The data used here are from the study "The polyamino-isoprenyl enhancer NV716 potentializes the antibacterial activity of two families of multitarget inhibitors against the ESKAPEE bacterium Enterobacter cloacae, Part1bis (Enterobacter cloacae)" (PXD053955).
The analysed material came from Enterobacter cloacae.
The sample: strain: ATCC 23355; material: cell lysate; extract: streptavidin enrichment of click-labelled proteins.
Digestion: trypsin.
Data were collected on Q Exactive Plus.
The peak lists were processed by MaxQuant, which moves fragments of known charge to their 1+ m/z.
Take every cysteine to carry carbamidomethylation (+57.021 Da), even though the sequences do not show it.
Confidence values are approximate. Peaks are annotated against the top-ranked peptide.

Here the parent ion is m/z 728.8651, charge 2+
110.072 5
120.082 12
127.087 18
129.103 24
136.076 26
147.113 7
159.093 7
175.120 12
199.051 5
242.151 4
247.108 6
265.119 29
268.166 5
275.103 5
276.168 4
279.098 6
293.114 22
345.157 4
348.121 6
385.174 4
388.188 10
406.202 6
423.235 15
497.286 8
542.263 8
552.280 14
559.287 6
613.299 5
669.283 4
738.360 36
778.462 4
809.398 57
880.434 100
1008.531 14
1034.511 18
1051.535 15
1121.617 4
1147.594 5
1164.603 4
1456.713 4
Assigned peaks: 175.120 is y1, 276.168 is y2, 423.235 is y3, 552.280 is y4, 738.360 is y5, 809.398 is y6, 880.434 is y7, 1051.535 is y8, 293.114 is b2, 406.202 is b3, 1147.594 is y9-NH3, 275.103 is b2-H2O, 388.188 is b3-H2O, 559.287 is b4-H2O, 265.119 is a2, 120.082 is imm. F, 136.076 is imm. Y, 159.093 is imm. W
Assignment: EYLK[Carbamyl]AAWEFTR, probability 90%
PTMs: carbamylation on K4
Monoisotopic mass: 1455.7147 Da
Intensity explained: 69%
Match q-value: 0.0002
Order taken from the database: E1-Y2